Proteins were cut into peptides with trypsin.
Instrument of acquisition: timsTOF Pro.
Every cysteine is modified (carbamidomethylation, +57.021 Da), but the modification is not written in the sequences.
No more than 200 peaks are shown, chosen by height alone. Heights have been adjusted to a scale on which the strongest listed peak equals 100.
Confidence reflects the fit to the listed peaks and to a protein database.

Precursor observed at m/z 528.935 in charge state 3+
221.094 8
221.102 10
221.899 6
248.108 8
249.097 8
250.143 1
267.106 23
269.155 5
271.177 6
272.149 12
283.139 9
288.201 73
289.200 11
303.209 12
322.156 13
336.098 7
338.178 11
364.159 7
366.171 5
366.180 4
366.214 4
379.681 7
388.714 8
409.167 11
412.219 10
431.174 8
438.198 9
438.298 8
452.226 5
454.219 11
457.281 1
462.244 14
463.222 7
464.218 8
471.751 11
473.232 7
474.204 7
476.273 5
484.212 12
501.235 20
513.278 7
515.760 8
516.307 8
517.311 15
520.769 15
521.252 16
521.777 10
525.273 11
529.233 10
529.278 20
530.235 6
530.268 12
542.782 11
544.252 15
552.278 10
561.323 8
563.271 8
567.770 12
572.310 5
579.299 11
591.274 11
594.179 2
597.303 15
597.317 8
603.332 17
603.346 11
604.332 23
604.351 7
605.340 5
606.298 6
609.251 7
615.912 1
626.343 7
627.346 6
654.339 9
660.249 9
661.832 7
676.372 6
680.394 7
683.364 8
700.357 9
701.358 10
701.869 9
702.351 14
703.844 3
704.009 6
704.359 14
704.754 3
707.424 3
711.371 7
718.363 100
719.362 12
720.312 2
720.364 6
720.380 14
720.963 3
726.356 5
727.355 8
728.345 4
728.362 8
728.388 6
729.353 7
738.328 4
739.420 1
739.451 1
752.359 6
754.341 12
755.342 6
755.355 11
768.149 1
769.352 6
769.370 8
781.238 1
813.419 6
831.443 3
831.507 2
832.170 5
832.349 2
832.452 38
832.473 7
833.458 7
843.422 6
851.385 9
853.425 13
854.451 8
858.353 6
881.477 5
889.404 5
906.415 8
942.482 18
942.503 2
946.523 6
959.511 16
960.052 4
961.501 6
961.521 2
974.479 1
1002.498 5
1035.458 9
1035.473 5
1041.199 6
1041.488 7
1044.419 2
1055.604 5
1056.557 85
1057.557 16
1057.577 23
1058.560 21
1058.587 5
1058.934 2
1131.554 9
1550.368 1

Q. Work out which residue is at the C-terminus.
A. R = arginine.

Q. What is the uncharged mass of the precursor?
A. It is 1583.783 Da, since (m/z − 1.00728) × 3 gives that value.

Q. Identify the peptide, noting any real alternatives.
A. YVEHPQIDSLDLR (prob. 99%)

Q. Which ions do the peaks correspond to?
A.
288.201 y2+
516.307 y4+
603.346 y5+
718.363 y6+
831.443 y7+
959.511 y8+
1056.557 y9+
597.317 y10++
661.832 y11++
711.371 y12++
754.341 b6+
271.177 y2-NH3+
250.143 y4-NH3++
700.357 y6-H2O+
701.358 y6-NH3+
942.482 y8-NH3+
471.751 y8-NH3++
702.351 y12-H2O++
364.159 internal EHP
366.171 internal VEH
431.174 internal DSLD
463.222 internal VEHP
654.339 internal PQIDSL
604.351 y5+ 13C
719.362 y6+ 13C
720.364 y6+ 13C2
755.342 b6+ 13C
1057.557 y9+ 13C

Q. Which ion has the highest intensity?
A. Peak at m/z 718.363, assigned y6+: the last 6 residues (DSLDLR), charge 1+.